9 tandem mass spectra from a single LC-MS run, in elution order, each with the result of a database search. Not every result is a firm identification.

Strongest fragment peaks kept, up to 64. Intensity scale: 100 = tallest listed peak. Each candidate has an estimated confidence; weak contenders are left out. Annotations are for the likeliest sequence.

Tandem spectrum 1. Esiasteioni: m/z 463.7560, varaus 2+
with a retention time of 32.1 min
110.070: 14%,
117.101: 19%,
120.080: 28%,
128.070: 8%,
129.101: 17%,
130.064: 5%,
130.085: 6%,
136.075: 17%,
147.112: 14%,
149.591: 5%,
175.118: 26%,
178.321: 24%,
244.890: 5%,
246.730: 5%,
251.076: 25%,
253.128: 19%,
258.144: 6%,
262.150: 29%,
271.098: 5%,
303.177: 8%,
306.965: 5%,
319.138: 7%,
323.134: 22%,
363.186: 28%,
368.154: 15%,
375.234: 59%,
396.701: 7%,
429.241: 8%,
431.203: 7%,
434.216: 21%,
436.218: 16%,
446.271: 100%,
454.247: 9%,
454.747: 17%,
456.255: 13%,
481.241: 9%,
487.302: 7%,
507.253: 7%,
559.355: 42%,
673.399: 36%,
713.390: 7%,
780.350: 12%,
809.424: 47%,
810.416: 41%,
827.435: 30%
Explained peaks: 175.12 is y1; 262.15 is y2; 375.23 is y3; 446.27 is y4; 559.36 is y5; 673.40 is y6; 827.44 is y8; 368.15 is b4; 481.24 is b5; 429.24 is y4-NH3; 713.39 is y7-NH3; 809.42 is y8-H2O; 810.42 is y8-NH3; 454.75 is precursor-H2O²⁺
First choice: VN[-17.0265]GNLALSR
Chance of being right: 65%
Other contenders: VNGN[-17.0265]LALSR 10%
The doubt is over which residue is modified.

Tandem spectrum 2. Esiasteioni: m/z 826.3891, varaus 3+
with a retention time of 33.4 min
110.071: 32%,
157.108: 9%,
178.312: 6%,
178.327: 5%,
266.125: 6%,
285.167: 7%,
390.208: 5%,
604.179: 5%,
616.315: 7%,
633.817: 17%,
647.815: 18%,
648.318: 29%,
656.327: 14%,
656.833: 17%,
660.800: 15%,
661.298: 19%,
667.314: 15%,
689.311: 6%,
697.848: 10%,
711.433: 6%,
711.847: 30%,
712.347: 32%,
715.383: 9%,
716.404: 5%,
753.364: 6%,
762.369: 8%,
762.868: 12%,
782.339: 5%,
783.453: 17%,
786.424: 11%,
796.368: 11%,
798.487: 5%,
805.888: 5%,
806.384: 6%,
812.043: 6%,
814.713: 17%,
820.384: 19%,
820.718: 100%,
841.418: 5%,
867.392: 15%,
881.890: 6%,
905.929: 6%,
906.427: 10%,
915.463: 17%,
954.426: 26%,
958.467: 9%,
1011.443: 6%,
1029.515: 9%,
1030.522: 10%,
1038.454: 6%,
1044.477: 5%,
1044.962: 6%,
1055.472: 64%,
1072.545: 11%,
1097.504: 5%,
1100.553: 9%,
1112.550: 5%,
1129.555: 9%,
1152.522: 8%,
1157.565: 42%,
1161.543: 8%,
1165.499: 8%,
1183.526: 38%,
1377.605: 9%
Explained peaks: 390.21 is y4; 667.31 is y6; 796.37 is y7; 867.39 is y8; 954.43 is y9; 1055.47 is y10; 1183.53 is y11; 660.80 is y12²⁺; 1377.61 is y13; 689.31 is y13²⁺; 881.89 is y17²⁺; 285.17 is b2; 616.32 is b5; 715.38 is b6; 786.42 is b7; 915.46 is b8; 1029.52 is b9; 1100.55 is b10; 1157.57 is b11; 647.82 is b12²⁺; 711.85 is b13²⁺; 762.37 is b14²⁺; 805.89 is b15²⁺; 841.42 is b16²⁺; 905.93 is b17²⁺; 1044.48 is b19²⁺; 157.11 is y1-H2O; 1038.45 is y10-NH3; 1152.52 is y22-NH3²⁺; 753.36 is b14-H2O²⁺; 1072.55 is a10; 820.38 is precursor-H2O³⁺; 820.72 is precursor-NH3³⁺; 266.13 is int HQ; 110.07 is immonium H; 648.32 is b12²⁺ 13C; 661.30 is y12²⁺ 13C; 712.35 is b13²⁺ 13C; 762.87 is b14²⁺ 13C; 806.38 is b15²⁺ 13C; 906.43 is b17²⁺ 13C; 1030.52 is b9 13C
First choice: RQPYAVAENAGHQTSAESW[+3.9949]GTGR
Chance of being right: 90%

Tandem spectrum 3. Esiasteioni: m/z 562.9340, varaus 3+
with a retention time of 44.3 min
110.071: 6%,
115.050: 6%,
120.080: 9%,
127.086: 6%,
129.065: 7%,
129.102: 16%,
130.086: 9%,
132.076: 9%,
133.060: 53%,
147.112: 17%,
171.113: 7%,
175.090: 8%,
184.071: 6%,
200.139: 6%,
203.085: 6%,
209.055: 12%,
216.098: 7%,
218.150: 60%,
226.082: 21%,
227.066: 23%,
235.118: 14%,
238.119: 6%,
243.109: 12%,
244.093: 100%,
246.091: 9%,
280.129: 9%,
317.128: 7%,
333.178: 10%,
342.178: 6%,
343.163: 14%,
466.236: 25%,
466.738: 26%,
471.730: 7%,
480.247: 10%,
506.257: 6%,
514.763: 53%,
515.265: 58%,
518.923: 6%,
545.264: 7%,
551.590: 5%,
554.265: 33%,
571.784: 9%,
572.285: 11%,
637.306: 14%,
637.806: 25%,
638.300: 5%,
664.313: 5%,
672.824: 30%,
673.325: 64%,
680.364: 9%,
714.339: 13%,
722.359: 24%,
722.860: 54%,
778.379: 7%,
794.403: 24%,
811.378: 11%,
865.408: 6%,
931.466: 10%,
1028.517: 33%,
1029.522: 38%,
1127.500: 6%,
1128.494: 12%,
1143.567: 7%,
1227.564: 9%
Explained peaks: 147.11 is y1; 218.15 is y2; 333.18 is y3; 480.25 is y4; 680.36 is y6; 794.40 is y7; 931.47 is y8; 466.24 is y8²⁺; 1028.52 is y9; 514.76 is y9²⁺; 571.78 is y10²⁺; 637.31 is y11²⁺; 672.82 is y12²⁺; 722.36 is y13²⁺; 244.09 is b2; 343.16 is b3; 129.10 is y1-H2O; 130.09 is y1-NH3; 200.14 is y2-H2O; 664.31 is y12-NH3²⁺; 226.08 is b2-H2O; 227.07 is b2-NH3; 216.10 is a2; 171.11 is int VA; 175.09 is int AM-CO; 203.09 is int AM; 235.12 is int PH; 246.09 is int MN; 317.13 is int AMN; 110.07 is immonium H; 120.08 is immonium F; 466.74 is y8²⁺ 13C; 515.27 is y9²⁺ 13C; 572.29 is y10²⁺ 13C; 1029.52 is y9 13C
First choice: N[+0.9840]QVAMNPHNTVFDAK
Chance of being right: 75%
Other contenders: NQ[+0.9840]VAMNPHNTVFDAK 20%
The doubt is over which residue is modified.

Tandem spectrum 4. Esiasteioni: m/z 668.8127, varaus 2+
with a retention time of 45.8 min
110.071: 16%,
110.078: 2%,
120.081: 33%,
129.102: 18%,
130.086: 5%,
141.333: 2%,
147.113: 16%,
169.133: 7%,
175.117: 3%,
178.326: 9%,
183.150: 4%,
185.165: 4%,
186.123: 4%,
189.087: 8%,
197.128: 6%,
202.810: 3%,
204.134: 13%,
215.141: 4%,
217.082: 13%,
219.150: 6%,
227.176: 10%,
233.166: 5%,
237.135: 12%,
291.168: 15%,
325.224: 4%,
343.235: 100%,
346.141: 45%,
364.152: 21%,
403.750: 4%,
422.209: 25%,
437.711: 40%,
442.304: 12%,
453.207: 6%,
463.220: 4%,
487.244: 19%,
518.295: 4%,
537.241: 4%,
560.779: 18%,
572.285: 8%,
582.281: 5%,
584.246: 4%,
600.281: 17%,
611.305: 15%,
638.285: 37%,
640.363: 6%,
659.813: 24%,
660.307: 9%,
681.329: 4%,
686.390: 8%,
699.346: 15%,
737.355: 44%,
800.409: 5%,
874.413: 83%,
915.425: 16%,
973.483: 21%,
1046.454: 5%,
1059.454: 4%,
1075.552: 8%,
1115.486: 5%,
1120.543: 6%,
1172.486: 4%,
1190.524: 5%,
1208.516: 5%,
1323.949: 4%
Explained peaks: 147.11 is y1; 204.13 is y2; 291.17 is y3; 422.21 is y4; 537.24 is y5; 638.29 is y6; 737.36 is y7; 874.41 is y8; 437.71 is y8²⁺; 973.48 is y9; 487.24 is y9²⁺; 1120.54 is y10; 560.78 is y10²⁺; 611.31 is y11²⁺; 217.08 is b2; 364.15 is b3; 463.22 is b4; 600.28 is b5; 699.35 is b6; 915.43 is b8; 1046.45 is b9; 1190.52 is b11; 129.10 is y1-H2O; 130.09 is y1-NH3; 186.12 is y2-H2O; 346.14 is b3-H2O; 1115.49 is b10-H2O; 189.09 is a2; 572.29 is a5; 659.81 is precursor-H2O²⁺; 660.31 is precursor-NH3²⁺; 237.14 is int VH; 110.07 is immonium H; 120.08 is immonium F
First choice: DTFVHVTDMSGK
Chance of being right: 99%

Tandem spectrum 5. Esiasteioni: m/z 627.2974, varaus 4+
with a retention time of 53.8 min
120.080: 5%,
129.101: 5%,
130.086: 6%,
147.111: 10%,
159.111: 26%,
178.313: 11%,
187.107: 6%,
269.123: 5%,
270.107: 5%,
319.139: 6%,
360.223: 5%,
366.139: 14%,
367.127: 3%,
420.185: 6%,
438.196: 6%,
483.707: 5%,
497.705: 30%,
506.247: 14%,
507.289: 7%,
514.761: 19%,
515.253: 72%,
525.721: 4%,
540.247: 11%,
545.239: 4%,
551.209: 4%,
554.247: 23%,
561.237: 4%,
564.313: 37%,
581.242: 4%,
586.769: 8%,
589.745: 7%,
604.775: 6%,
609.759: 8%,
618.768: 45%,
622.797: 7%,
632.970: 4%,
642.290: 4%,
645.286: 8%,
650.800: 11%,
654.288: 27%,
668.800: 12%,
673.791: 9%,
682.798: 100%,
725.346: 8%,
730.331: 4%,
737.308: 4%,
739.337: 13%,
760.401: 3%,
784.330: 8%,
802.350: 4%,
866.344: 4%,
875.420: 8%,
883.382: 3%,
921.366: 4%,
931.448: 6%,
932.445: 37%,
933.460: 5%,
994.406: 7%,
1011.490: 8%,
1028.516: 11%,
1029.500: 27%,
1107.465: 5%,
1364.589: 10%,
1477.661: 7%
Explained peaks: 147.11 is y1; 360.22 is y3; 507.29 is y4; 564.31 is y5; 760.40 is y7; 875.42 is y8; 932.45 is y9; 1029.50 is y10; 515.25 is y10²⁺; 187.11 is b2; 737.31 is b6; 866.34 is b7; 994.41 is b8; 497.71 is b8²⁺; 554.25 is b9²⁺; 618.77 is b10²⁺; 654.29 is b11²⁺; 1364.59 is b12; 682.80 is b12²⁺; 1477.66 is b13; 739.34 is b13²⁺; 129.10 is y1-H2O; 130.09 is y1-NH3; 1011.49 is y10-H2O; 506.25 is y10-H2O²⁺; 802.35 is b7-CH4SO; 545.24 is b9-H2O²⁺; 609.76 is b10-H2O²⁺; 645.29 is b11-H2O²⁺; 673.79 is b12-H2O²⁺; 730.33 is b13-H2O²⁺; 159.11 is a2; 622.80 is precursor-H2O⁴⁺; 270.11 is int PGD; 319.14 is int GFN; 367.13 is int PGDN[-17.0265]; 120.08 is immonium F
First choice: SVEM[+15.9949]HHEQLEAGLPGDN[-17.0265]VGFNVK
Chance of being right: 45%
Other contenders: SVEMH[+15.9949]HEQLEAGLPGDN[-17.0265]VGFNVK 15%; SVEMHH[+15.9949]EQLEAGLPGDN[-17.0265]VGFNVK 15%
The doubt is over which residue is modified.

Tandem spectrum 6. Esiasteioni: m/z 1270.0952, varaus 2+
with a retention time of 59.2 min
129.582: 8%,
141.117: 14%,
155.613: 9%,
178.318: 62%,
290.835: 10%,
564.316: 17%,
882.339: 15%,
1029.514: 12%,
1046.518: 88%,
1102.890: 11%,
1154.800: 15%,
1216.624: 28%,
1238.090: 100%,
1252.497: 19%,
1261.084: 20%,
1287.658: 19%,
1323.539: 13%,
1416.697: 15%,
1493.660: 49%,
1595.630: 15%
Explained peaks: 564.32 is y5; 1046.52 is y10; 1216.62 is y12; 1287.66 is y13; 1416.70 is y14; 882.34 is b7; 1323.54 is b11; 1493.66 is b13; 1261.08 is precursor-H2O²⁺
First choice: SVEM[+31.9898]HHEQLEAGLPGDNVGFNVK
Chance of being right: 35%

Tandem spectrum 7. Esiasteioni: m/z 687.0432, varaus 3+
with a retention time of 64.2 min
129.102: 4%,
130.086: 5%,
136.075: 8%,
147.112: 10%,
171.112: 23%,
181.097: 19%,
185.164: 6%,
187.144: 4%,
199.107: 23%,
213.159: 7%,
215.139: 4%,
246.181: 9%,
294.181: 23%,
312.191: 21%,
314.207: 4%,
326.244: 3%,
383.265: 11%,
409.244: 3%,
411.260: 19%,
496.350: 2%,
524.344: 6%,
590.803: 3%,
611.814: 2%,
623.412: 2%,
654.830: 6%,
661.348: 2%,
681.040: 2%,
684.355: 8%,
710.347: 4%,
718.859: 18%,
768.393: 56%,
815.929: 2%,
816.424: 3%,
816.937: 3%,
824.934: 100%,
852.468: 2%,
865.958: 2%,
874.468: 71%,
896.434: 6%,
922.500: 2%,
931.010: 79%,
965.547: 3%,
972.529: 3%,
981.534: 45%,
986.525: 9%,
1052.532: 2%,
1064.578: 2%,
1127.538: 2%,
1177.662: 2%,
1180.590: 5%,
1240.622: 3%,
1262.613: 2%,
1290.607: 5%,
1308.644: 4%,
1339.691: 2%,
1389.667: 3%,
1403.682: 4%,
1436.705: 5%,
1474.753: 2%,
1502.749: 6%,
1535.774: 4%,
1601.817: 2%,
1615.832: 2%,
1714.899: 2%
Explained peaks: 147.11 is y1; 246.18 is y2; 409.24 is y3; 684.36 is y6; 896.43 is y8; 1052.53 is y9; 1180.59 is y11; 590.80 is y11²⁺; 1308.64 is y12; 654.83 is y12²⁺; 1436.71 is y13; 718.86 is y13²⁺; 1535.77 is y14; 768.39 is y14²⁺; 824.93 is y15²⁺; 874.47 is y16²⁺; 931.01 is y17²⁺; 981.53 is y18²⁺; 199.11 is b2; 312.19 is b3; 411.26 is b4; 524.34 is b5; 623.41 is b6; 129.10 is y1-H2O; 130.09 is y1-NH3; 710.35 is y13-NH3²⁺; 815.93 is y15-H2O²⁺; 816.42 is y15-NH3²⁺; 865.96 is y16-NH3²⁺; 922.50 is y17-NH3²⁺; 972.53 is y18-H2O²⁺; 181.10 is b2-H2O; 294.18 is b3-H2O; 816.94 is b16-H2O²⁺; 171.11 is a2; 383.27 is a4; 496.35 is a5; 681.04 is precursor-H2O³⁺; 185.16 is int LV-CO; 187.14 is int TL-CO; 213.16 is int LV; 215.14 is int TL; 314.21 is int TLV; 326.24 is int LVI; 136.08 is immonium Y
First choice: PTLVIVQQGARPDSSTYVK
Chance of being right: 99%

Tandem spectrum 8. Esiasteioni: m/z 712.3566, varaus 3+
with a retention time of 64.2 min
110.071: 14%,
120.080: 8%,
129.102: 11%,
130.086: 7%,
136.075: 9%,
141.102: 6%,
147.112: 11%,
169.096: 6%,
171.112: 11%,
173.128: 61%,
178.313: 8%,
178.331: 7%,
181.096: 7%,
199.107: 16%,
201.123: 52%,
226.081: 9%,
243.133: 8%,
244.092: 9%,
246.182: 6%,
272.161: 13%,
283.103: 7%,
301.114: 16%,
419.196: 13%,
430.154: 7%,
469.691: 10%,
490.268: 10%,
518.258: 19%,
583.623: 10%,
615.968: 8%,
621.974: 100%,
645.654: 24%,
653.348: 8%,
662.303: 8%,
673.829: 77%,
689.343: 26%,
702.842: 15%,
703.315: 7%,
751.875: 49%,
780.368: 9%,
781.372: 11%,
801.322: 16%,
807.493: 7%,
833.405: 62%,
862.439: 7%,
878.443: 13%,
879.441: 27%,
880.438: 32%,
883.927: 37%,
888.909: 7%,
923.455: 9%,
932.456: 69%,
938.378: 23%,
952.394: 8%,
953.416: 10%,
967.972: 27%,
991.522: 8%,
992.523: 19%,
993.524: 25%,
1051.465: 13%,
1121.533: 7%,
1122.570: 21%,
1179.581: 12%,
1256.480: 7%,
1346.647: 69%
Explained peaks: 147.11 is y1; 801.32 is y6; 938.38 is y7; 469.69 is y7²⁺; 1051.47 is y8; 1346.65 is y11; 673.83 is y11²⁺; 751.88 is y13²⁺; 833.41 is y14²⁺; 883.93 is y15²⁺; 932.46 is y16²⁺; 621.97 is y16³⁺; 967.97 is y17²⁺; 645.65 is y17³⁺; 201.12 is b2; 272.16 is b3; 129.10 is y1-H2O; 130.09 is y1-NH3; 923.46 is y16-H2O²⁺; 173.13 is a2; 141.10 is int AP-CO; 169.10 is int AP; 171.11 is int PT-CO; 181.10 is int PT-H2O; 199.11 is int PT; 518.26 is int PTYGV; 110.07 is immonium H; 136.08 is immonium Y
First choice: SIAPTYGVPVVLHSDH[+15.9949]C[+125.0477]AK
Chance of being right: 65%

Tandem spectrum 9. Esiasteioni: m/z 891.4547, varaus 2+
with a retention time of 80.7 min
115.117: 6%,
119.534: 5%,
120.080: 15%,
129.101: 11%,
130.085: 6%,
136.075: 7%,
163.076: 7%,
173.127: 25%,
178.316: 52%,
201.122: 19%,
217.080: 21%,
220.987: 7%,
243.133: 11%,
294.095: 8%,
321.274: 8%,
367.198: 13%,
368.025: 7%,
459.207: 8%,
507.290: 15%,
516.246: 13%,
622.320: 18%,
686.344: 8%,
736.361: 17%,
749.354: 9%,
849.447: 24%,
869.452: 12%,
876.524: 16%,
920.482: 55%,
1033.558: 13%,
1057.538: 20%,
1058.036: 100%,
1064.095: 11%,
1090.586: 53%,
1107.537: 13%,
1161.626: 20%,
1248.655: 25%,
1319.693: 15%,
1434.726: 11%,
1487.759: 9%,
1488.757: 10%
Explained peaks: 507.29 is y4; 622.32 is y5; 736.36 is y6; 849.45 is y7; 920.48 is y8; 1033.56 is y9; 1090.59 is y10; 1161.63 is y11; 1248.66 is y12; 1319.69 is y13; 1434.73 is y14; 201.12 is b2; 749.35 is b8; 129.10 is y1-H2O; 130.09 is y1-NH3; 516.25 is b5-H2O; 173.13 is a2; 120.08 is immonium F
First choice: SIFDASAGIALNDNFVK
Chance of being right: 99%

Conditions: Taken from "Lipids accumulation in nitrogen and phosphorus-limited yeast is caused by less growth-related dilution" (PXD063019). Organisms in this study: Yarrowia lipolytica and Rhodotorula toruloides. Sample details: strain: IFO0880; material: cells; method: label-free data-dependent acquisition, Orbitrap Fusion Lumos. Digestion: trypsin. Fragmentation type: HCD.